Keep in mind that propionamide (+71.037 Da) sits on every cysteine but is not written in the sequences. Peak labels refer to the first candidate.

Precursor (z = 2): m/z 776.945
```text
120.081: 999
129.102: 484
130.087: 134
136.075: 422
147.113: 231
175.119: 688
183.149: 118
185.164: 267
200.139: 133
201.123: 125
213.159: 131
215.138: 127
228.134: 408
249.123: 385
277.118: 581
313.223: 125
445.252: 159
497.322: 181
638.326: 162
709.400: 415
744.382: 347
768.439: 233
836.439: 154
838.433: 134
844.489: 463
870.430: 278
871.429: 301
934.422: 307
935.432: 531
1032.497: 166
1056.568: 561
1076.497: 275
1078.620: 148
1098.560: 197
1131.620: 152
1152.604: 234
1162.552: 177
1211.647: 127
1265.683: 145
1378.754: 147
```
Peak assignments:
mz,ion
175.119,y1
200.139,a2
228.134,b2
313.223,a3
497.322,b4
709.400,b6
838.433,b7
844.489,y7
1056.568,y9
1152.604,b10
1265.683,b11
Possible sequences:
1. INIRPDEISNIIR | near certain
Molecular formula: C67H117N21O21; Calculated mass: 1551.8733 Da; Share of listed intensity explained: 31%; Cleavages seen: 7 of 12; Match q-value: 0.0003; Neutral mass: 1551.875 Da; Order taken from the database: I1-N2, I3-R4, P5-D6, I8-N10

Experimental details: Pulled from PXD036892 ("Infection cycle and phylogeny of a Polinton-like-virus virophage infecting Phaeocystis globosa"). Conditions of this sample: method: Q Exactive HF. The sample was digested using trypsin. The fragmentation method was HCD.